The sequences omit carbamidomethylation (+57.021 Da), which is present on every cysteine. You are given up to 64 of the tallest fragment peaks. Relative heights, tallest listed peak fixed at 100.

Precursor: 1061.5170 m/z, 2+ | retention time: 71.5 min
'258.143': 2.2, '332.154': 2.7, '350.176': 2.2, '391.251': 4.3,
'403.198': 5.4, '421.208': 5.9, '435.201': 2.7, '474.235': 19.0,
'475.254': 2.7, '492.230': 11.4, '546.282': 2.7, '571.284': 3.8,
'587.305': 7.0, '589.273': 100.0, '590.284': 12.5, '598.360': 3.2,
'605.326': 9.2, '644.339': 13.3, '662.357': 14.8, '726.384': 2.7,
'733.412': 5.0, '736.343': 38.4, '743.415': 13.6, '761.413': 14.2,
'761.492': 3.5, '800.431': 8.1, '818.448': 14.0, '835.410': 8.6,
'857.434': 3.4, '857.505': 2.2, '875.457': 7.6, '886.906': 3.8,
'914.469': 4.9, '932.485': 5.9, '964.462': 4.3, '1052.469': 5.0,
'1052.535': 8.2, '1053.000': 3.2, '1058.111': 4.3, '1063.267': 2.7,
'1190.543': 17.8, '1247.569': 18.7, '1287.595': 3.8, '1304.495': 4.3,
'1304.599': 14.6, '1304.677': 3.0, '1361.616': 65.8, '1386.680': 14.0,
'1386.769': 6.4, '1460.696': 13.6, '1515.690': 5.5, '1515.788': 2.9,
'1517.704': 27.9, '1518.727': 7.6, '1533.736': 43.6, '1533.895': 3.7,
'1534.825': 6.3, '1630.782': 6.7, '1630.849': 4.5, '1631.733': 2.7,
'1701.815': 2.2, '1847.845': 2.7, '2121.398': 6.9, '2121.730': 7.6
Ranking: {"SVYAALGVGGGPEEVFPGCQK": "99%"}
Modified residues: only the fixed ones
Monoisotopic mass: 2121.0201 Da
Precursor mass error: -0.3 ppm
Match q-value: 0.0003
Observed mass: 2121.019 Da
Interpreted peaks: 258.143 [y2-NH3], 350.176 [b3], 403.198 [b4-H2O], 421.208 [b4], 435.201 [y3], 474.235 [b5-H2O], 492.230 [y4], 589.273 [y5], 605.326 [b6], 644.339 [b7-H2O], 662.357 [b7], 736.343 [y6], 743.415 [b8-H2O], 761.413 [b8], 800.431 [b9-H2O], 818.448 [b9], 835.410 [y7], 875.457 [b10], 914.469 [b11-H2O], 932.485 [b11], 964.462 [y8], 1053.000 [parent-NH3²⁺], 1190.543 [y10], 1247.569 [y11], 1304.599 [y12], 1361.616 [y13], 1386.680 [b15], 1460.696 [y14], 1517.704 [y15], 1533.736 [b16], 1630.782 [b17], 1701.815 [y17], 1847.845 [b19]

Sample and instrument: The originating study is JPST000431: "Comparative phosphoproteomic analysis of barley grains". Conditions of this sample: organism: Hordeum vulgare; material: seed embryo; extract: phosphopeptide enrichment (HAMMOC). The protein sample was treated with trypsin for digestion. Instrument used: TripleTOF 5600.